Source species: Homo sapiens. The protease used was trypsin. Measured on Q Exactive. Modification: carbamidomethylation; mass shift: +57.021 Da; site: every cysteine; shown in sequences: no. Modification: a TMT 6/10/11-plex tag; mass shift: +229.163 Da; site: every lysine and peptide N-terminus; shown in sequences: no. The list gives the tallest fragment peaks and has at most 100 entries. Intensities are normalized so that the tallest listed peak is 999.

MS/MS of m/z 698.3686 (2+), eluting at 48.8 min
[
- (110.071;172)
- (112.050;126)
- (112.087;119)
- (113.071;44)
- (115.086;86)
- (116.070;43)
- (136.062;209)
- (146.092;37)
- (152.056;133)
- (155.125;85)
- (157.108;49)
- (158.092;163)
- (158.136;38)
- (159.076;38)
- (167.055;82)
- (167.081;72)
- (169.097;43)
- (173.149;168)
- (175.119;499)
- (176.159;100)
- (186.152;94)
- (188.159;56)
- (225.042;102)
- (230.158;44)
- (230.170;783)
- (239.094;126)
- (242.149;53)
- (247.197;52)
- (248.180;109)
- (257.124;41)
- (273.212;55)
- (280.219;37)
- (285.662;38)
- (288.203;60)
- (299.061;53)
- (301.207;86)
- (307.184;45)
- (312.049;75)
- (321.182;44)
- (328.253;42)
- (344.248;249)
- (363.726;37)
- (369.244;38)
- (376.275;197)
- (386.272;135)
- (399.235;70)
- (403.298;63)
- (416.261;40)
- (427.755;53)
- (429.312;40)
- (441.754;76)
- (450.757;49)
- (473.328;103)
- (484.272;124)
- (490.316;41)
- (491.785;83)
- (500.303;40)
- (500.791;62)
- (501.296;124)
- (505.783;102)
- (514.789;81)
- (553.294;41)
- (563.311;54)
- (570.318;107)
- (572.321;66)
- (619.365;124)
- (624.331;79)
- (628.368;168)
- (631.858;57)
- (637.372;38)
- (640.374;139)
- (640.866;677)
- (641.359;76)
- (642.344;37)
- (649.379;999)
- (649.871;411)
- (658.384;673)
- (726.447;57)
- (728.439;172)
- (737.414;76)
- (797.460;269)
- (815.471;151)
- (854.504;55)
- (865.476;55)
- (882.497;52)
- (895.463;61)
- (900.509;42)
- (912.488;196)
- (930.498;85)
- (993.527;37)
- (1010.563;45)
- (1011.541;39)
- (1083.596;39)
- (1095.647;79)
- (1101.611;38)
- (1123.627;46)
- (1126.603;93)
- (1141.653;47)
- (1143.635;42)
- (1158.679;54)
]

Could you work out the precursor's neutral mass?
Evaluating 2 × (m/z − 1.00728) gives 1394.723 Da.

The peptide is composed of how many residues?
Peptide length = 9 residues.

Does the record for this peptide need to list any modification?
Yes, the peptide is modified: phosphorylation on S3.

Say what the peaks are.
* 175.119 = y(1) +R
* 288.203 = y(2) +L
* 416.261 = y(3) +Q
* 728.439 = y(6) +ALQ
* 386.272 = b(1) +R
* 501.296 = b(2) +D
* 157.108 = y(1)-H2O
* 158.092 = y(1)-NH3
* 399.235 = y(3)-NH3
* 640.374 = y(5)-NH3
* 797.460 = y(7)-H3PO4
* 912.488 = y(8)-H3PO4
* 484.272 = b(2)-NH3
* 570.318 = b(3)-H3PO4
* 641.359 = b(4)-H3PO4
* 321.182 = b(4)-H3PO4^2+
* 882.497 = b(6)-H3PO4
* 441.754 = b(6)-H3PO4^2+
* 1010.563 = b(7)-H3PO4
* 505.783 = b(7)-H3PO4^2+
* 1123.627 = b(8)-H3PO4
* 649.379 = parent-H3PO4^2+
* 112.087 = R-NH3 immonium
* 230.170 = cleaved tag

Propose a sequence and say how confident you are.
- RDS(ph)ALQQLR | 99%

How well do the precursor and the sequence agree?
Calc. m/z 698.3690, error -0.6 ppm.

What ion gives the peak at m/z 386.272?
The peak at m/z 386.272 is assigned to b(1), which represents the first residue (R), charge 1+.

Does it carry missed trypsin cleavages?
After R1; 1 in total.

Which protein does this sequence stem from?
Centrosomal protein of 85 kDa (CEP85, Q6P2H3), residues 621 to 629.